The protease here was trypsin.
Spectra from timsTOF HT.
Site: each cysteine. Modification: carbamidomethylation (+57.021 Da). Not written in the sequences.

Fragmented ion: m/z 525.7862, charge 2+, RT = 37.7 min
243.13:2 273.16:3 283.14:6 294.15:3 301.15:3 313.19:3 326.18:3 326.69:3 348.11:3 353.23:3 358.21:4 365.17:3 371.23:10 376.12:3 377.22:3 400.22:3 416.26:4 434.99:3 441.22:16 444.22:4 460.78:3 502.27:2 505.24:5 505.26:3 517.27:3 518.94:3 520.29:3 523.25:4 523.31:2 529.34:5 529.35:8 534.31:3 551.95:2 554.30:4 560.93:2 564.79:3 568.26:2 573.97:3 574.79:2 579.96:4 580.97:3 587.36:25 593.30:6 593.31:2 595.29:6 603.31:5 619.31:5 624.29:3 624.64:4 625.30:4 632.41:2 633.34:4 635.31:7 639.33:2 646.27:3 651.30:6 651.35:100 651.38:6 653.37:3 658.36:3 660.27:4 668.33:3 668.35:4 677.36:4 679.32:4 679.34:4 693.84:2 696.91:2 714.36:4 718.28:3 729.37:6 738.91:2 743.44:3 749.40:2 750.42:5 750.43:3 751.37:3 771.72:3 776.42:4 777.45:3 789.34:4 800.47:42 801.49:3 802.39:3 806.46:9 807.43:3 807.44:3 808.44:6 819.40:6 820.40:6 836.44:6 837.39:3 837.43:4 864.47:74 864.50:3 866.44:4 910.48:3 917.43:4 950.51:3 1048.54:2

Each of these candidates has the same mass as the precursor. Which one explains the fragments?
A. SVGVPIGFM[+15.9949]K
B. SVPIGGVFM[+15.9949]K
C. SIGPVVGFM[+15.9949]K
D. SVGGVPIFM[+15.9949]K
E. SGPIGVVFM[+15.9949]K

D.

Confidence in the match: 99%
Marked peaks: 273.16 -> a4; 283.14 -> b4-H2O; 294.15 -> y2; 301.15 -> b4; 313.19 -> int(VGGV); 326.18 -> y5++; 400.22 -> b5; 441.22 -> y3; 517.27 -> prec-NH3++; 554.30 -> y4; 587.36 -> y5-CH4SO; 651.35 -> y5; 750.43 -> y6; 800.47 -> y8-CH4SO; 807.44 -> y7; 864.47 -> y8